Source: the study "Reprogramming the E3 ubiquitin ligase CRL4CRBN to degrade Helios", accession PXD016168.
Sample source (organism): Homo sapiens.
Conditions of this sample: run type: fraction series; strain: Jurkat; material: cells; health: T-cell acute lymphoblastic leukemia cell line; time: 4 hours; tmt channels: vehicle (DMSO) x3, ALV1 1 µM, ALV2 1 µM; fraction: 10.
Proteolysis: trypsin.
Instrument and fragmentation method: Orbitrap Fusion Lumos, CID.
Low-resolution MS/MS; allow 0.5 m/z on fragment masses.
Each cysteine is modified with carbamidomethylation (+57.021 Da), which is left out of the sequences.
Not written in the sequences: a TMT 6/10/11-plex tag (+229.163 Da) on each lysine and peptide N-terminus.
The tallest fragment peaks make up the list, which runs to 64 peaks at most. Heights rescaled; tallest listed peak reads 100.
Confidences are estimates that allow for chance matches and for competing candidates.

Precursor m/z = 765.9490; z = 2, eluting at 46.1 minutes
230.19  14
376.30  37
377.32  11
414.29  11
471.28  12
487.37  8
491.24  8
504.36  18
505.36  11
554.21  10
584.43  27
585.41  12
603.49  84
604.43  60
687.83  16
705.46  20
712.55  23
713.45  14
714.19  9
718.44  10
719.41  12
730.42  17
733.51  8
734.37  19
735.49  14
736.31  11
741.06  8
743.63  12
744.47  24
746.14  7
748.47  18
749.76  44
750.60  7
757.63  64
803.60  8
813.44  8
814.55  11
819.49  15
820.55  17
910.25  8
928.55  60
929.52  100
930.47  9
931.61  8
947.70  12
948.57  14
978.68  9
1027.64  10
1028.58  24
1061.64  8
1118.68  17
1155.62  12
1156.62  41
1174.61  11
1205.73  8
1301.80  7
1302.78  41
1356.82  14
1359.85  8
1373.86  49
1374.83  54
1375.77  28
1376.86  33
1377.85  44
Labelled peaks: y1 (376.30), y1 isotope (377.32), b2 (414.29), b3 (471.28), y2-NH3 (487.37), y2 (504.36), b4 (584.43), y3 (603.49), b5 (712.55), b5 isotope (713.45), y4 (718.44), b6 (813.44), y5 (819.49), b7 (928.55), y6 (947.70), b8 (1027.64), b9 (1155.62)
Ranked matches:
  PSGLQTDVQK (confident, 99%)
Modifications: only the fixed ones
Elemental formula: C61[13C]8H117N15[15N]2O21
Calculated monoisotopic mass: 1529.8819 Da
Bond coverage: 8 of 9
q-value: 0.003
Organism: Homo sapiens
Measured neutral mass: 1529.883 Da